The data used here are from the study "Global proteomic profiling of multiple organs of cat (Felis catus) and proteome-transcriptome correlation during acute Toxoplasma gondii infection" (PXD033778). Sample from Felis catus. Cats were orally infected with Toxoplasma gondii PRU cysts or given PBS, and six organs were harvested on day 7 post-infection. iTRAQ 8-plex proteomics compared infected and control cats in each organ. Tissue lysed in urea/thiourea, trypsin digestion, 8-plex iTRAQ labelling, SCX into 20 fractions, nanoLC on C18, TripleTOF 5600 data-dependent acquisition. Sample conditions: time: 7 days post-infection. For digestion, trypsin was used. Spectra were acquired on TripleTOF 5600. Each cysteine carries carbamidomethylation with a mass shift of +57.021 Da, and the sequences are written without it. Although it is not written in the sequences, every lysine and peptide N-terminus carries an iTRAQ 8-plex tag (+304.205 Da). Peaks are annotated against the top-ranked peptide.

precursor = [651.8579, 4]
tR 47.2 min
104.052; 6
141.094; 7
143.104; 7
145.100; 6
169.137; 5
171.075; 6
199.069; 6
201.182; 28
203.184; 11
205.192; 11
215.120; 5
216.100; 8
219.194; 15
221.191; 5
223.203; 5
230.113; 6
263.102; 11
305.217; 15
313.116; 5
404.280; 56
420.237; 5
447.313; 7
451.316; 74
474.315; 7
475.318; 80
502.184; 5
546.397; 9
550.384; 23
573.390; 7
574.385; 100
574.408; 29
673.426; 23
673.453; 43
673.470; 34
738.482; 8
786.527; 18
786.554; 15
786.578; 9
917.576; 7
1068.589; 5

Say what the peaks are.
574.385  b(3)
475.318  b(2)
451.316  y(1)
404.280  b(1)
673.453  b(4)
550.384  y(2)
263.102  int. FD
917.576  b(6)
230.113  int. TQ
104.052  imm. M
1068.589  y(7)

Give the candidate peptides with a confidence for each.
VAVVLMDTQGAFDSQSTVK
Confidence: 0.99
Could also be: -